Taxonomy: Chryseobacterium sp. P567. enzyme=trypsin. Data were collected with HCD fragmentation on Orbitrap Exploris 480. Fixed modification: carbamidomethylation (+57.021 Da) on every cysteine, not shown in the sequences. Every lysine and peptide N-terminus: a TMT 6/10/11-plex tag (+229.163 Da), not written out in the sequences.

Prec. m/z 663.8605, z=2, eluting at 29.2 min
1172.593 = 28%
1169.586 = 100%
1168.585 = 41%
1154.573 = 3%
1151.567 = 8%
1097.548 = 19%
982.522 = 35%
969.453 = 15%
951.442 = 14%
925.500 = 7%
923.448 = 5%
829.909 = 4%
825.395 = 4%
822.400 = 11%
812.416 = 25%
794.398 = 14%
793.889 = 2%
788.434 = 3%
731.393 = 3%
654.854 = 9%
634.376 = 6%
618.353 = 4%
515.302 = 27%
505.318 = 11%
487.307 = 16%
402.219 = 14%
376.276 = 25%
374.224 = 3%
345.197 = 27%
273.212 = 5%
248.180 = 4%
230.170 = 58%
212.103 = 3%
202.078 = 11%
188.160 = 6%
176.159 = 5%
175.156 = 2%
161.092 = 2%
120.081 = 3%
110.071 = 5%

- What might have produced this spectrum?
  DGLFCEK (prob. 98%)

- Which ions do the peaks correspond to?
  376.276 -> y(1) | 505.318 -> y(2) | 812.416 -> y(4) | 925.500 -> y(5) | 982.522 -> y(6) | 345.197 -> b(1) | 402.219 -> b(2) | 515.302 -> b(3) | 822.400 -> b(5) | 951.442 -> b(6) | 794.398 -> y(4)-H2O | 374.224 -> a(2) | 487.307 -> a(3) | 923.448 -> a(6) | 654.854 -> prec-H2O^2+ | 120.081 -> imm. F | 230.170 -> cleaved tag

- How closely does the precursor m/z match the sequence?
  Computed m/z 663.8600, giving +0.7 ppm error.

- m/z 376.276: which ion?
  Peak m/z 376.276 -> y(1): the last residue (K), charge 1+.

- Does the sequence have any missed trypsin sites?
  Missed cleavages: none.

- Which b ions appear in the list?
  b1, b2, b3, b5 and b6.